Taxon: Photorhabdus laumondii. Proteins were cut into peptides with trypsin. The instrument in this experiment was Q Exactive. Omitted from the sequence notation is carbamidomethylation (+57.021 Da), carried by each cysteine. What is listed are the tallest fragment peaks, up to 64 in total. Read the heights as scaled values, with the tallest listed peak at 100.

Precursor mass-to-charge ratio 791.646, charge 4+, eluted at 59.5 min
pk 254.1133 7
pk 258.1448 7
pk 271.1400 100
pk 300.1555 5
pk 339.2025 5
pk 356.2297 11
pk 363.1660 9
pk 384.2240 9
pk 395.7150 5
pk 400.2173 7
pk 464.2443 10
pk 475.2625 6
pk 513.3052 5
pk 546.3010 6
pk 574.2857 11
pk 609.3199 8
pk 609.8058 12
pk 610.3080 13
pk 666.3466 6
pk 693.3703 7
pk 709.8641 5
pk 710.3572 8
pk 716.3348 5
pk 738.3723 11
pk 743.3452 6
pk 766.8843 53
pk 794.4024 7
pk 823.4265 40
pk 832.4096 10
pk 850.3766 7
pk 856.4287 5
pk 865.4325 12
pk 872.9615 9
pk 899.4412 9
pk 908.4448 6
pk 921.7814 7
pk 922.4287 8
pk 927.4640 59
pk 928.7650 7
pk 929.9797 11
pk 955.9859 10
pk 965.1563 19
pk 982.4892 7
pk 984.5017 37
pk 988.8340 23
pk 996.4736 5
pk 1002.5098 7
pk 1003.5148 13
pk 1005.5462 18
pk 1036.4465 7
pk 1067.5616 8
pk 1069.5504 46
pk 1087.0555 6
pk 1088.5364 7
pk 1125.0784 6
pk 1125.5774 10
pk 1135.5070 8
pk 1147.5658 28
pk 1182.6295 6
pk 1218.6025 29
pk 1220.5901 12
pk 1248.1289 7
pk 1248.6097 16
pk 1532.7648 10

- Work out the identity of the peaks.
  475.26 (y5); 546.30 (y6 +A); 693.37 (y7 +F); 395.72 (y8++ +P); 464.24 (y9++ +H); 984.50 (y10 +G); 1147.57 (y11 +Y); 574.29 (y11++); 1218.60 (y12 +A); 609.81 (y12++); 666.35 (y13++ +I); 709.86 (y14++ +S); 738.37 (y15++ +G); 1532.76 (y16 +G); 766.88 (y16++); 823.43 (y17++ +L); 872.96 (y18++ +V); 929.98 (y19++ +N); 1003.51 (y20++ +F); 1067.56 (y21++ +K); 1125.08 (y22++ +D); 832.41 (y24+++ +DM); 865.43 (y25+++ +V); 908.44 (y26+++ +E); 965.16 (y28+++ +IG); 988.83 (y29+++ +A); 271.14 (b3 +AQA); 384.22 (b4 +I); 254.11 (b3-NH3); 356.23 (a4); 258.14 (int GSI); 300.16 (int IGE); 610.31 (y12++ isotope); 710.36 (y14++ isotope); 1125.58 (y22++ isotope)

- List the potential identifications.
  AQAIGEVDMDKFNVLGGSIAYGHPFAATGAR
Chance of being right: 99%